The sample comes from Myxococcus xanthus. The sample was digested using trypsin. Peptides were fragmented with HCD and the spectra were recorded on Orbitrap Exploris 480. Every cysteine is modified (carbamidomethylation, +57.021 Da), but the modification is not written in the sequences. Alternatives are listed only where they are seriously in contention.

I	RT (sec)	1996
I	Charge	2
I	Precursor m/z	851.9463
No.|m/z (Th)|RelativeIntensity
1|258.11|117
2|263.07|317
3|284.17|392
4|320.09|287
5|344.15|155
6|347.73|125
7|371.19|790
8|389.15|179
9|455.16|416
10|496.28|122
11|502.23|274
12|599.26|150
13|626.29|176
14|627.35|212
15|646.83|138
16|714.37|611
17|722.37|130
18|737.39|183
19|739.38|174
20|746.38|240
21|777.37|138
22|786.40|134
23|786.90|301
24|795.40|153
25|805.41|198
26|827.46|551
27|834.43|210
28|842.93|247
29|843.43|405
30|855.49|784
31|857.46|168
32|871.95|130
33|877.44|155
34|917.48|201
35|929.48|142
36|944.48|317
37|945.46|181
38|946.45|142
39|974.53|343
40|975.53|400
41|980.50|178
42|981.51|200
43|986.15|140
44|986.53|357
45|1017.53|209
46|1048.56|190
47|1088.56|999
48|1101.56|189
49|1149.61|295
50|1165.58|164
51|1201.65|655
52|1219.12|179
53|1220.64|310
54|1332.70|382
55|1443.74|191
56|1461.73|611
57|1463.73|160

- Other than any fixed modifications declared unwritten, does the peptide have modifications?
  Nope.

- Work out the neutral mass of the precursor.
  M = (m/z − 1.00728) × 2 = 1701.878 Da.

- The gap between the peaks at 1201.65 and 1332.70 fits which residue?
  Gap 131.05: methionine (M), residue mass 131.04.

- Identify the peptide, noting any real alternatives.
  LQEMLNFISTEIHK
Certainty: secure, 99%
Alternatives: none found

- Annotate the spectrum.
    258.11 QE internal
  284.17 y2
  371.19 b3
  389.15 QEM internal
  502.23 b4
  627.35 y5
  714.37 y6
  722.37 y12-H2O²⁺
  786.40 y13-H2O²⁺
  786.90 y13-NH3²⁺
  795.40 y13²⁺
  827.46 y7
  842.93 precursor-H2O²⁺
  843.43 precursor-NH3²⁺
  974.53 y8
  1088.56 y9
  1201.65 y10
  1332.70 y11
  1443.74 y12-H2O
  1461.73 y12
Looks chimeric with: DM(ox)GYAYMPIADALAGK, charge 2, m/z 851.89; its peaks: b2 263.07, b3 320.09, y9 855.49, y10 986.53, y12 1220.64